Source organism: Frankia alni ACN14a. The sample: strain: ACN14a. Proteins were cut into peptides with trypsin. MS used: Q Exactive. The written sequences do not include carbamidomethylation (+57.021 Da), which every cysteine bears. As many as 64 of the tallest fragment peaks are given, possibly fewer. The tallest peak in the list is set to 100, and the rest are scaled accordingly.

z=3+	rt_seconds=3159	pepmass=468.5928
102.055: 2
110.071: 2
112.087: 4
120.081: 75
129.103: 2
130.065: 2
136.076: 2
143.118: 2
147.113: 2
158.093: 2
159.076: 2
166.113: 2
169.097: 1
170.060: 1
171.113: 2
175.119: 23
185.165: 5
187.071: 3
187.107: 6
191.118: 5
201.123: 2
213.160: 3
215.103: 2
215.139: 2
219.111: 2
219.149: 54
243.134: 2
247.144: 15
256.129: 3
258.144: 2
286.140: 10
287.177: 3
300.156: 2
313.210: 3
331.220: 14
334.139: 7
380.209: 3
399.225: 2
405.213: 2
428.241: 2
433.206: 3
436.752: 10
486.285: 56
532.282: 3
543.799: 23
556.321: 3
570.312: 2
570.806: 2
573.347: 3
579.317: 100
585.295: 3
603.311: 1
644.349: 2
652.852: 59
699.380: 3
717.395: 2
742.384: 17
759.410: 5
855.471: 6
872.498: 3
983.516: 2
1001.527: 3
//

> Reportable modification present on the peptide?
No, nothing to report.

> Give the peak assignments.
| m/z | ion |
|---|---|
| 102.055 | Imm-E |
| 112.087 | Imm-R-NH3 |
| 120.081 | Imm-F |
| 143.118 | internal LG-CO |
| 158.093 | y1-NH3 |
| 159.076 | internal AD-CO |
| 166.113 | y2²⁺ |
| 171.113 | internal LG |
| 175.119 | y1 |
| 185.165 | internal VL-CO |
| 187.071 | internal AD |
| 187.107 | internal DV-CO |
| 191.118 | internal FA-CO |
| 213.160 | internal VL |
| 215.103 | internal DV |
| 215.139 | internal EL-CO |
| 219.111 | internal FA |
| 219.149 | a2 |
| 243.134 | internal EL |
| 247.144 | b2 |
| 286.140 | internal ADV |
| 287.177 | y4²⁺ |
| 300.156 | internal LGE |
| 313.210 | y2-H2O |
| 331.220 | y2 |
| 334.139 | internal FAD |
| 380.209 | y6²⁺ |
| 399.225 | internal ADVL |
| 405.213 | a4 |
| 428.241 | y7-NH3²⁺ |
| 433.206 | b4 |
| 436.752 | y7²⁺ |
| 486.285 | y8²⁺ |
| 532.282 | b5 |
| 543.799 | y9²⁺ |
| 556.321 | y4-NH3 |
| 570.312 | y10-H2O²⁺ |
| 570.806 | y10-NH3²⁺ |
| 573.347 | y4 |
| 579.317 | y10²⁺ |
| 652.852 | y11²⁺ |
| 742.384 | y6-NH3 |
| 759.410 | y6 |
| 855.471 | y7-NH3 |
| 872.498 | y7 |

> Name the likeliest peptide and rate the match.
VFADVLGELERR
Chance of being right: 99%

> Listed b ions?
b2, b4 and b5.

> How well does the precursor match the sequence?
Calculation gives m/z 468.5929, hence an error of -0.2 ppm.

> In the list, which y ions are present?
y1, y2, y4, y6, y7, y8, y9, y10 and y11.